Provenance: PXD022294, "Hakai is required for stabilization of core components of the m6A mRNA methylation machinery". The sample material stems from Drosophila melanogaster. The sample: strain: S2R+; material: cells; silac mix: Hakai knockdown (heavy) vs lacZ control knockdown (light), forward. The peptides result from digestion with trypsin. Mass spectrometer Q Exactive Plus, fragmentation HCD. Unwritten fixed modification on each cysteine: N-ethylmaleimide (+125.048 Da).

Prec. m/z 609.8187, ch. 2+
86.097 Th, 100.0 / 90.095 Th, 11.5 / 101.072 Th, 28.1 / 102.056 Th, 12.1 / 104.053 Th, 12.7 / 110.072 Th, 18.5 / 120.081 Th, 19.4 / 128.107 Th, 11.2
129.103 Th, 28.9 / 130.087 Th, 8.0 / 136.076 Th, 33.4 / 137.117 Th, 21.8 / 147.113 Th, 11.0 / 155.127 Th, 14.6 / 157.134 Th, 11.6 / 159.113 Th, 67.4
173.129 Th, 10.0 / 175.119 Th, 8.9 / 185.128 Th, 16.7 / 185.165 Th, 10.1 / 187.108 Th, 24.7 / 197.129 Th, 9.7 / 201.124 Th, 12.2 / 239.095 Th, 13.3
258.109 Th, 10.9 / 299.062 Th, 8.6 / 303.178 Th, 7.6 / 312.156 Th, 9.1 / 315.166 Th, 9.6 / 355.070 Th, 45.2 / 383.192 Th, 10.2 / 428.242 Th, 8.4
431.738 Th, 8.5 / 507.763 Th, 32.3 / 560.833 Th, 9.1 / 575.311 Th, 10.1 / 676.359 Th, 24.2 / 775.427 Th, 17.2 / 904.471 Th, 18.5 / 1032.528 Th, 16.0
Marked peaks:
155.13	y1
428.24	y4
575.31	y5
676.36	y6
775.43	y7
904.47	y8
1032.53	y9
187.11	b2
315.17	b3
137.12	y1-18
507.76	y9-18^2+
159.11	a2
101.07	imm. Q
102.06	imm. E
104.05	imm. M
120.08	imm. F
Sequence: SVQEVTFMAAK(+8.01) (0.99)
PTMs: a heavy SILAC label on K11 | Formula: C47[13C]6H87N11[15N]2O17S | Monoisotopic mass: 1217.6206 Da | Error: +1.9 ppm | Bond coverage: 7 of 10 | Observed mass: 1217.623 Da | Order taken from the database: S1-V2, M8-A10